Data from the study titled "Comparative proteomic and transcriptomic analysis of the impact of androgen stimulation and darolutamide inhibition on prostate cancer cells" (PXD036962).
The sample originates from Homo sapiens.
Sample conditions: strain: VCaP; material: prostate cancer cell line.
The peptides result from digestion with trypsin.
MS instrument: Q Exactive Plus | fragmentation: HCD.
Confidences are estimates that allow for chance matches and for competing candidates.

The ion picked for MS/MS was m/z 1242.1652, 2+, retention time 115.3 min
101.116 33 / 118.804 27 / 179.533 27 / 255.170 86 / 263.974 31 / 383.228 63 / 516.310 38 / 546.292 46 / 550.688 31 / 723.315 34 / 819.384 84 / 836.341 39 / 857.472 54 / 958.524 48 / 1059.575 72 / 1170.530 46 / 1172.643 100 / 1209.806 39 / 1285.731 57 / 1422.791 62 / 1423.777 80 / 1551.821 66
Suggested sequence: (+27.99)-LLQYSDALEHLLTTGQGVVLER (90%)
Chemical formula: C110H179N29O36 | Theoretical neutral mass: 2482.3068 Da | Bonds covered: 12 of 21 | Protein match: NADH dehydrogenase [ubiquinone] 1 alpha subcomplex subunit 10, mitochondrial (NDUFA10, O95299) | Measured neutral mass: 2482.316 Da | Stretches of unproven order: L1-L2, S5-A7, G15-V18, V19-R22
What each peak is:
y4	516.310
y8	857.472
y9	958.524
y10	1059.575
y11	1172.643
y12	1285.731
y13	1422.791
y14	1551.821
b2	255.170
b3	383.228
b4	546.292
b7	819.384